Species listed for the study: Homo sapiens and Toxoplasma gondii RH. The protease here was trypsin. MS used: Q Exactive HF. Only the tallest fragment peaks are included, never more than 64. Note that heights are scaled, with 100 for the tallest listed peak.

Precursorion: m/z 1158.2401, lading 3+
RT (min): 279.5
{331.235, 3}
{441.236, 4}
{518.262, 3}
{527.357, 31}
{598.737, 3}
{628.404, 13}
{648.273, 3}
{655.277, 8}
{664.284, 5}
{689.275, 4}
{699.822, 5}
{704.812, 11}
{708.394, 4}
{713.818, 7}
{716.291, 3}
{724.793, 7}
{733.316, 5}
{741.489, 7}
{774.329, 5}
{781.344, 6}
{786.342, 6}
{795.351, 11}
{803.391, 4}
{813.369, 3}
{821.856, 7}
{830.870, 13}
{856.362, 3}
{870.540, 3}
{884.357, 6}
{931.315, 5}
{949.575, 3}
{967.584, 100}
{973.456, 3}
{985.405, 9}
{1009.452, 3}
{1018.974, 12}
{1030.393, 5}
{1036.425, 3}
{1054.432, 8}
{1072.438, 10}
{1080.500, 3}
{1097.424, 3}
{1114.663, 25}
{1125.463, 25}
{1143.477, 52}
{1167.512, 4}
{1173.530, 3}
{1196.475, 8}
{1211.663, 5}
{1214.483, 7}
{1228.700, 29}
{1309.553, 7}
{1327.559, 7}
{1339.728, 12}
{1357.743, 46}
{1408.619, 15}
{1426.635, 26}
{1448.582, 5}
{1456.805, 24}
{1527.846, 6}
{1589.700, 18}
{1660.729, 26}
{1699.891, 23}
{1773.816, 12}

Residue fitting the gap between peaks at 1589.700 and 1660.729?
Gap: 71.029 | Match: alanine (A) | Residue mass: 71.037

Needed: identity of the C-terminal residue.
K (lysine).

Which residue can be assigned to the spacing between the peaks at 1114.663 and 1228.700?
Here the gap is 114.037, a match for asparagine (N) with its residue mass of 114.043.

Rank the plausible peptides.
{"IVC(cam)DGDSHTSAPSVYAIGDAVENFPELTPVAIK": "99%"}

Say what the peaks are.
y3 = 331.235, internal PELT = 441.236, internal PSVYA = 518.262, y5 = 527.357, y6 = 628.404, b13-H2O++ = 655.277, b13++ = 664.284, b14-H2O++ = 704.812, b14++ = 713.818, y7 = 741.489, b15-H2O++ = 786.342, b15++ = 795.351, b16-H2O++ = 821.856, b16++ = 830.870, a8 = 856.362, b8 = 884.357, y9-H2O = 949.575, y9 = 967.584, b9 = 985.405, b10-H2O = 1054.432, b10 = 1072.438, y10 = 1114.663, b11-H2O = 1125.463, b11 = 1143.477, y11-NH3 = 1211.663, y11 = 1228.700, b13-H2O = 1309.553, b13 = 1327.559, y12-H2O = 1339.728, y12 = 1357.743, b14-H2O = 1408.619, b14 = 1426.635, y13 = 1456.805, y14 = 1527.846, b15 = 1589.700, b16 = 1660.729, y16 = 1699.891, b17 = 1773.816

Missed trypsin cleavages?
No.

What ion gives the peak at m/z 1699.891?
The signal at m/z 1699.891 corresponds to y16, namely the last 16 residues (GDAVENFPELTPVAIK), charge 1+.

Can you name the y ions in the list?
y3, y5, y6, y7, y9, y10, y11, y12, y13, y14 and y16.